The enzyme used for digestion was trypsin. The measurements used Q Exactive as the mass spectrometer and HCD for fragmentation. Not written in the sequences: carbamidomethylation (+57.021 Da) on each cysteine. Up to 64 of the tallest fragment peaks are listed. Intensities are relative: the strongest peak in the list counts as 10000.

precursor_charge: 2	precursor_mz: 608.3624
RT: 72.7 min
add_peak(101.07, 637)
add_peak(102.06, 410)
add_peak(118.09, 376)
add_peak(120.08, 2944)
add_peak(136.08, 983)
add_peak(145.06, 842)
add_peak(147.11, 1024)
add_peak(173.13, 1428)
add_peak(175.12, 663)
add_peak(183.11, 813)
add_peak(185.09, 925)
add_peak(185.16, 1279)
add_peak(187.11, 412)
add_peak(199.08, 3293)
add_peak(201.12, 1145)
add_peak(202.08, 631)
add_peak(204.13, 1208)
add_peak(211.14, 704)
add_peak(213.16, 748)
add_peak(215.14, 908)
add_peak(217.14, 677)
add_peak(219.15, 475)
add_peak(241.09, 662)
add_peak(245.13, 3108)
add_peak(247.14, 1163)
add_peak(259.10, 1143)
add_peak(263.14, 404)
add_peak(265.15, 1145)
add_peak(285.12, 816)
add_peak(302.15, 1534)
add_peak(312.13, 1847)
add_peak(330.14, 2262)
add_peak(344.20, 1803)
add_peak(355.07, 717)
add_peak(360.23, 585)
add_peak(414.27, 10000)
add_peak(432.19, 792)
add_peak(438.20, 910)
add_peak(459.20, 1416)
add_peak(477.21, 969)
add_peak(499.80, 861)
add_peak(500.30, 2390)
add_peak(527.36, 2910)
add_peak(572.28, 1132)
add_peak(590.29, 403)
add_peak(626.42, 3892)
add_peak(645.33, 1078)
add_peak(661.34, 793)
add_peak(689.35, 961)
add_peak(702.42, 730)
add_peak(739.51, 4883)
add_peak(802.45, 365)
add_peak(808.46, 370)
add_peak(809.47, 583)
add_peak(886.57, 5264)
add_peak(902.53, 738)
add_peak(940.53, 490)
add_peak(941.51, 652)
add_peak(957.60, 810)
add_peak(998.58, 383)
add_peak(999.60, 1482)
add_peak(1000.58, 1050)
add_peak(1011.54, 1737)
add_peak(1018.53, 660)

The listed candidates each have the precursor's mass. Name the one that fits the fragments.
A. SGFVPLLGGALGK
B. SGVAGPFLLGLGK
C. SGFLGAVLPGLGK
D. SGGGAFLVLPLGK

Pick D, SGGGAFLVLPLGK.

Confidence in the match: near certain, 99%
Peaks accounted for: {"147.11": "y1", "204.13": "y2", "414.27": "y4", "527.36": "y5", "626.42": "y6", "739.51": "y7", "886.57": "y8", "145.06": "b2", "202.08": "b3", "259.10": "b4", "330.14": "b5", "477.21": "b6", "590.29": "b7", "689.35": "b8", "802.45": "b9", "187.11": "y2-NH3", "241.09": "b4-H2O", "312.13": "b5-H2O", "459.20": "b6-H2O", "572.28": "b7-H2O", "302.15": "a5", "185.16": "internal LV-CO", "211.14": "internal LP", "213.16": "internal LV", "360.23": "internal FLV", "120.08": "imm F"}